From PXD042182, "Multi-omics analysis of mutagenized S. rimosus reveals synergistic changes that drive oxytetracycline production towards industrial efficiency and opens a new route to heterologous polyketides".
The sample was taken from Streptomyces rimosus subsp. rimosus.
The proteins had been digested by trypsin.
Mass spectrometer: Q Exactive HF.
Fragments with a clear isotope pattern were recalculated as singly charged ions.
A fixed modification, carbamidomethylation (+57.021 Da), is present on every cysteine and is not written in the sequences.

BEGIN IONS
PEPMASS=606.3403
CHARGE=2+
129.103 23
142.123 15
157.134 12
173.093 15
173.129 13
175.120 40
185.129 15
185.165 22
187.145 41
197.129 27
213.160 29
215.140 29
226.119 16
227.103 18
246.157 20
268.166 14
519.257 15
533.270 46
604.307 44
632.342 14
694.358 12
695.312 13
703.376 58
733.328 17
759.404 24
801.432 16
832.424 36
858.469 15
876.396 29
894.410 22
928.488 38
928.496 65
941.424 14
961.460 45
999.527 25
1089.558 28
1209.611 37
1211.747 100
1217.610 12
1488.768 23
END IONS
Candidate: IVAPQALADSAR
Estimated probability: 99%
Elemental formula: C52H90N16O17
Calculated monoisotopic mass: 1210.6670 Da
Explained intensity: 25%
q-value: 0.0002
Protein match: WYL domain-containing protein (SRIMR7_33460, A0ABY3ZF57)
Residues: 293-304
Taxon: Streptomyces rimosus
Order taken from the database: I1-V2, P4-Q5, A8-S10
Assignments: 175.12 (y1); 185.17 (a2); 213.16 (b2); 246.16 (y2); 268.17 (internal-VAP); 519.26 (y5); 632.34 (y6); 703.38 (y7); 928.49 (y9); 999.53 (y10)